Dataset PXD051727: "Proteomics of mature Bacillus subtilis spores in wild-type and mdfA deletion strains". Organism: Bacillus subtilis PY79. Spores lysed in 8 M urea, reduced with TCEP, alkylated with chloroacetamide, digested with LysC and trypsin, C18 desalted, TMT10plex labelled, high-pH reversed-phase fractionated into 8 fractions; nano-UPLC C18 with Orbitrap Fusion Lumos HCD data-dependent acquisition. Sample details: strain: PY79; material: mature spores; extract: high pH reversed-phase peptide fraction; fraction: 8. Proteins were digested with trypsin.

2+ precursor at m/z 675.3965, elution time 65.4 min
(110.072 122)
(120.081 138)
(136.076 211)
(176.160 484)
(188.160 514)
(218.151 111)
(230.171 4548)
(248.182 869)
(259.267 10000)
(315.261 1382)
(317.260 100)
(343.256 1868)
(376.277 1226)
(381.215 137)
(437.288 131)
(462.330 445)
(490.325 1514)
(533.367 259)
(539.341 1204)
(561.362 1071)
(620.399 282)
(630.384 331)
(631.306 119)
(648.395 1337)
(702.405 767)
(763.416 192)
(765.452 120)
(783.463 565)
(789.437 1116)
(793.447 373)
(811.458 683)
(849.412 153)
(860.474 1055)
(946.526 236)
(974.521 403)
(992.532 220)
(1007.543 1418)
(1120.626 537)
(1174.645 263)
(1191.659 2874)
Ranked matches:
#1 (tmt)-LFASYYK(tmt) (near certain, 99%)
Monoisotopic mass: 1348.7797 Da
Mass error: -0.9 ppm
Intensity explained: 57%
Bond coverage: 6 of 6
Source protein: Glutamate-1-semialdehyde 2,1-aminomutase (hemL, P30949)
Position in protein: 379-385
Taxon: Bacillus subtilis
Order not shown by the fragments: none
Ions assigned:
(110.072 122) <unknown>
(120.081 138) <Imm-F>
(136.076 211) <Imm-Y>
(176.160 484) <unknown>
(188.160 514) <unknown>
(218.151 111) <unknown>
(230.171 4548) <intact tag>
(248.182 869) <unknown>
(259.267 10000) <unknown>
(315.261 1382) <a1>
(317.260 100) <unknown>
(343.256 1868) <b1>
(376.277 1226) <y1>
(381.215 137) <unknown>
(437.288 131) <unknown>
(462.330 445) <a2>
(490.325 1514) <b2>
(533.367 259) <a3>
(539.341 1204) <y2>
(561.362 1071) <b3>
(620.399 282) <a4>
(630.384 331) <b4-18>
(631.306 119) <unknown>
(648.395 1337) <b4>
(702.405 767) <y3>
(763.416 192) <unknown>
(765.452 120) <unknown>
(783.463 565) <a5>
(789.437 1116) <y4>
(793.447 373) <b5-18>
(811.458 683) <b5>
(849.412 153) <unknown>
(860.474 1055) <y5>
(946.526 236) <a6>
(974.521 403) <b6>
(992.532 220) <unknown>
(1007.543 1418) <y6>
(1120.626 537) <unknown>
(1174.645 263) <unknown>
(1191.659 2874) <unknown>